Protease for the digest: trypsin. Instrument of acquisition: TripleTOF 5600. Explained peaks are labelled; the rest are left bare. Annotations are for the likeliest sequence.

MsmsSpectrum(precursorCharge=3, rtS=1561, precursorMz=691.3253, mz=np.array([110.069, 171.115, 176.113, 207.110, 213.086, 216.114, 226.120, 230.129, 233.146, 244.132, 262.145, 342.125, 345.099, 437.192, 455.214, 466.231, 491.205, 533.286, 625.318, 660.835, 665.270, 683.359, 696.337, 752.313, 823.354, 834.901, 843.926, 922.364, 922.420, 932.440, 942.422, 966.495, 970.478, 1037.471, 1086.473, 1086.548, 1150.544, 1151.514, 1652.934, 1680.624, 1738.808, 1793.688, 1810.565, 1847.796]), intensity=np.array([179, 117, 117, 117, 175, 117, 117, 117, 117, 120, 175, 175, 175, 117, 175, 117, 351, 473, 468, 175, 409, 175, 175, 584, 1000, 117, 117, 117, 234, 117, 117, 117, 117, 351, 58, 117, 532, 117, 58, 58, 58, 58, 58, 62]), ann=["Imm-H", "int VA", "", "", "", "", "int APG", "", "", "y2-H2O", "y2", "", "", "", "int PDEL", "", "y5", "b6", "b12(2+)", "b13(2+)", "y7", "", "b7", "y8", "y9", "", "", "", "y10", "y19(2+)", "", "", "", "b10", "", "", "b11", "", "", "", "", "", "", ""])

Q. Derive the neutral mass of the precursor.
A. First m/z − 1.00728, then × 3: 2070.954 Da.

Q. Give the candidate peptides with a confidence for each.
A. {"AHAPGVYPDELVASSSGGDDK": "99%"}

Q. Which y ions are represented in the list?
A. y2, y5, y7, y8, y9, y10 and y19.

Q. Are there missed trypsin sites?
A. Missed cleavages: none.

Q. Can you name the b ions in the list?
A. b6, b7, b10, b11, b12 and b13.

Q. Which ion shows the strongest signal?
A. mz=823.354; ion=y9; description=the last 9 residues (ASSSGGDDK), charge 1+